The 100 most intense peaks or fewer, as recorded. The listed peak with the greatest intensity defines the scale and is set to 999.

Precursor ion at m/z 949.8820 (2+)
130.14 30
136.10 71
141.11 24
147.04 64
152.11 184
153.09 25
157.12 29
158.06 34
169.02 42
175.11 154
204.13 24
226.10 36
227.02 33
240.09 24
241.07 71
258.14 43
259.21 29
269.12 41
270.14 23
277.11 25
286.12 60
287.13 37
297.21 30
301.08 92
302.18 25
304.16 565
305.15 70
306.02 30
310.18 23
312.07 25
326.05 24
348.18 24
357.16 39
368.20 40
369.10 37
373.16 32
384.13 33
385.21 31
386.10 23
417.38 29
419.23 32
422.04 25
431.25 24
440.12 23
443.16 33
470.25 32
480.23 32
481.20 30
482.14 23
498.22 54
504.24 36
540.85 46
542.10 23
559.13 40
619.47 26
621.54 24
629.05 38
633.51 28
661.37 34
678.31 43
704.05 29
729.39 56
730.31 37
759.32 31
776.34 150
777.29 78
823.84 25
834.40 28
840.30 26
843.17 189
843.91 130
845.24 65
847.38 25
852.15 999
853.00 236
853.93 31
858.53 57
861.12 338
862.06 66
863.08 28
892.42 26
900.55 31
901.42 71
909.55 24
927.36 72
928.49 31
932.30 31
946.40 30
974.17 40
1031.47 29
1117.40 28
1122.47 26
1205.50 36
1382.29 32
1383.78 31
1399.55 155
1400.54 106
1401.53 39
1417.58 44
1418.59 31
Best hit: REVLYDS[Phospho]EGLS[Phospho]ADER
Estimated probability: 99%
Chemical formula: C72H117N21O35P2
Theoretical neutral mass: 1897.7496 Da
Precursor error: -0.1 ppm
Bond coverage: 7 of 14
From protein: Splicing factor, arginine/serine-rich 19 (Scaf1, Q5U4C3)
Protein positions: 685-699
Neutral mass: 1897.749 Da
Order not fixed by the main ion series: R1-V3, S7-A12
Fragment matches: 136.10 immonium Y, 157.12 y1-H2O+, 158.06 y1-NH3+, 175.11 y1+, 258.14 a2+, 269.12 b2-NH3+, 304.16 y2+, 357.16 a3+, 368.20 b3-NH3+, 385.21 b3+, 419.23 y3+, 470.25 a4+, 480.23 b4-H2O+, 498.22 b4+, 559.13 y5-H3PO4+, 661.37 b5+, 729.39 y7-H3PO4+, 759.32 b6-NH3+, 776.34 b6+, 777.29 b6+ isotope, 1031.47 b9-H3PO4+

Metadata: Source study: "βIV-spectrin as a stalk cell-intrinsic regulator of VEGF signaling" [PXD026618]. Species sampled: Mus musculus. The sample: material: endothelial cells; extract: phosphopeptide enrichment, TiO2. Measurements were performed with Orbitrap Fusion Lumos as the instrument. Low-resolution MS/MS; allow 0.5 m/z on fragment masses.